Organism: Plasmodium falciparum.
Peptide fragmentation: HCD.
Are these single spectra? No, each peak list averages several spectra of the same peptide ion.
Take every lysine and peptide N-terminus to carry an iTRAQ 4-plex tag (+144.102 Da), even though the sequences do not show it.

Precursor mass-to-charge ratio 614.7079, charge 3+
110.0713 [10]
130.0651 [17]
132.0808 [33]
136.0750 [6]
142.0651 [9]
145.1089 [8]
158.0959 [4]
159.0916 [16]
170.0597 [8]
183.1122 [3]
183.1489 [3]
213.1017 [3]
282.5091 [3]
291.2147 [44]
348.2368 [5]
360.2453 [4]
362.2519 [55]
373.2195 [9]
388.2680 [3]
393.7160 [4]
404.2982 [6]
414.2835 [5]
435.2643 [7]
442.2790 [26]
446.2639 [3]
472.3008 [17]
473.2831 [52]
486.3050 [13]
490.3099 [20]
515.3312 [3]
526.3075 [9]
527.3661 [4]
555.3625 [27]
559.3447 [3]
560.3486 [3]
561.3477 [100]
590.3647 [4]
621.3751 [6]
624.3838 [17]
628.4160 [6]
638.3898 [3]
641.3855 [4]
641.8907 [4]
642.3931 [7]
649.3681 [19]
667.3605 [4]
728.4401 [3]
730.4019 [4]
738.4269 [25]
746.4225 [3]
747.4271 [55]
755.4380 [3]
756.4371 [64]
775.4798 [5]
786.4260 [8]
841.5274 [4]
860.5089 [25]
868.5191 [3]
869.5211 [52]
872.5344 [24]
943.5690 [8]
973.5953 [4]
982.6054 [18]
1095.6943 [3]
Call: SPILSNILLWAQAK (confidence 99%)
PTMs: only the fixed ones; Intensity explained: 71%; Bond coverage: 11 of 13; Order taken from the database: S1-I3
Marked peaks:
110.0713 [10] = ?
130.0651 [17] = ?
132.0808 [33] = ?
136.0750 [6] = ?
142.0651 [9] = ?
145.1089 [8] = cleaved tag
158.0959 [4] = ?
159.0916 [16] = imm(W)
170.0597 [8] = ?
183.1122 [3] = ?
183.1489 [3] = ?
213.1017 [3] = ?
282.5091 [3] = ?
291.2147 [44] = y1
348.2368 [5] = ?
360.2453 [4] = ?
362.2519 [55] = y2
373.2195 [9] = ?
388.2680 [3] = ?
393.7160 [4] = ?
404.2982 [6] = ?
414.2835 [5] = a3
435.2643 [7] = ?
442.2790 [26] = b3
446.2639 [3] = ?
472.3008 [17] = y3-H2O
473.2831 [52] = y3-NH3
486.3050 [13] = ?
490.3099 [20] = y3
515.3312 [3] = ?
526.3075 [9] = ?
527.3661 [4] = a4
555.3625 [27] = b4
559.3447 [3] = ?
560.3486 [3] = ?
561.3477 [100] = y4
590.3647 [4] = ?
621.3751 [6] = ?
624.3838 [17] = b5-H2O
628.4160 [6] = ?
638.3898 [3] = internal PILSNI
641.3855 [4] = ?
641.8907 [4] = ?
642.3931 [7] = b5
649.3681 [19] = ?
667.3605 [4] = ?
728.4401 [3] = a6
730.4019 [4] = y5-NH3
738.4269 [25] = b6-H2O
746.4225 [3] = ?
747.4271 [55] = y5
755.4380 [3] = ?
756.4371 [64] = b6
775.4798 [5] = ?
786.4260 [8] = ?
841.5274 [4] = a7
860.5089 [25] = y6
868.5191 [3] = ?
869.5211 [52] = b7
872.5344 [24] = ?
943.5690 [8] = ?
973.5953 [4] = y7
982.6054 [18] = b8
1095.6943 [3] = b9